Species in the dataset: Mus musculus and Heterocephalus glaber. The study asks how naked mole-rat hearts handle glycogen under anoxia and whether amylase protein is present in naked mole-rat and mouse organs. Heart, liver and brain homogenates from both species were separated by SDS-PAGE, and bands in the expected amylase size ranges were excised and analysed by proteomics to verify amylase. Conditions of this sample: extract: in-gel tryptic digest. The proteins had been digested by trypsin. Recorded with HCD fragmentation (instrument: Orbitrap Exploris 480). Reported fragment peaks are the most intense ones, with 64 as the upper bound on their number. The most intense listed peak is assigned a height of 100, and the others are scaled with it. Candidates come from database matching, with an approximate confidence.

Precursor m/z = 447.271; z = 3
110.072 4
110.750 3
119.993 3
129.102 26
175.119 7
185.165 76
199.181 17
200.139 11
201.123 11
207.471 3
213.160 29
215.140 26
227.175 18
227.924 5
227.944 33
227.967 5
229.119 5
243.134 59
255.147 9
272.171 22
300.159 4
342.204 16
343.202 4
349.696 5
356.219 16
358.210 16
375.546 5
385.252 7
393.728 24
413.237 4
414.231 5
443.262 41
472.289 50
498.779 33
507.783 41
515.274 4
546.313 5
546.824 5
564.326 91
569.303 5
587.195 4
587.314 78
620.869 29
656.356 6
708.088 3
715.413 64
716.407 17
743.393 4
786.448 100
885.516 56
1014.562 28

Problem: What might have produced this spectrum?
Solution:
1) VLLEVAKDSIPR	99%

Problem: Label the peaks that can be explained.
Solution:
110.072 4 ?
110.750 3 ?
119.993 3 ?
129.102 26 ?
175.119 7 y1
185.165 76 a2
199.181 17 internal LL-28
200.139 11 internal AK
201.123 11 internal SI
207.471 3 ?
213.160 29 b2
215.140 26 internal LE-28
227.175 18 internal LL
227.924 5 ?
227.944 33 ?
227.967 5 ?
229.119 5 internal EV
243.134 59 internal LE
255.147 9 y2-17
272.171 22 y2
300.159 4 ?
342.204 16 internal LEV
343.202 4 ?
349.696 5 y6-17^2
356.219 16 internal LLE
358.210 16 y6^2
375.546 5 ?
385.252 7 y3
393.728 24 y7^2
413.237 4 internal LEVA
414.231 5 ?
443.262 41 y8^2
472.289 50 y4
498.779 33 y9-18^2
507.783 41 y9^2
515.274 4 ?
546.313 5 ?
546.824 5 ?
564.326 91 y10^2
569.303 5 y5-18
587.195 4 ?
587.314 78 y5
620.869 29 y11^2
656.356 6 ?
708.088 3 ?
715.413 64 y6
716.407 17 ?
743.393 4 ?
786.448 100 y7
885.516 56 y8
1014.562 28 y9

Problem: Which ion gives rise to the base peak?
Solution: m/z 786.448 is identified as y7, representing the last 7 residues (AKDSIPR), charge 1+.

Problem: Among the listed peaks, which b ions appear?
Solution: b2.